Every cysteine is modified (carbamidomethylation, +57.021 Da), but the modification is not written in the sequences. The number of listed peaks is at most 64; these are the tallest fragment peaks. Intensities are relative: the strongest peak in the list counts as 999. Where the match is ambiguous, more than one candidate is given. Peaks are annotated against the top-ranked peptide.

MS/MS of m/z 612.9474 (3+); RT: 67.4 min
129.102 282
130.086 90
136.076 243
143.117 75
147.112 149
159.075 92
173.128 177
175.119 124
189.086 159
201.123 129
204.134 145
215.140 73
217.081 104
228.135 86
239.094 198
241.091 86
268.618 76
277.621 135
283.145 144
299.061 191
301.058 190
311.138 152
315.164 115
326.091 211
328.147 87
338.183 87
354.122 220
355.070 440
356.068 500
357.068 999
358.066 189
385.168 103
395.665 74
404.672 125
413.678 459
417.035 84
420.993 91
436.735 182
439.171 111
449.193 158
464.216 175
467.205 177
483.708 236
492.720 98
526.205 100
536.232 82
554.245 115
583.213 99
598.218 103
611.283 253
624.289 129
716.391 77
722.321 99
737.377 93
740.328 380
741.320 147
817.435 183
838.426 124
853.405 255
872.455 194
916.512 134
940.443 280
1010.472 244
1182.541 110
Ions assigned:
ion	m/z
b9++	413.678
y6	740.328
y1-H2O	129.102
y8	940.443
y7	853.405
y5	611.283
b11-H2O++	483.708
b3	354.122
b4	467.205
y4	464.216
b10++	449.193
y1	147.112
y2	204.134
b5++	277.621
b9-H2O++	404.672
b5	554.245
y3-H2O	315.164
y12	1182.541
b8++	385.168
y6-H2O	722.321
y1-NH3	130.086
HIS internal	338.183
b6++	328.147
b5-H2O	536.232
b5-H2O++	268.618
Putative IDs: {"M[Oxidation]S[Dehydrated]HISTGGGASLEFMEGK": "80%", "M[Oxidation]SHIS[Dehydrated]TGGGASLEFMEGK": "5%", "something else": "15%"}

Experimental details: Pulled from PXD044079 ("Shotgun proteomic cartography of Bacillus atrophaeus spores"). Taxon: Bacillus atrophaeus ATCC 9372. The proteins were cleaved with trypsin. Instrument | Q Exactive HF.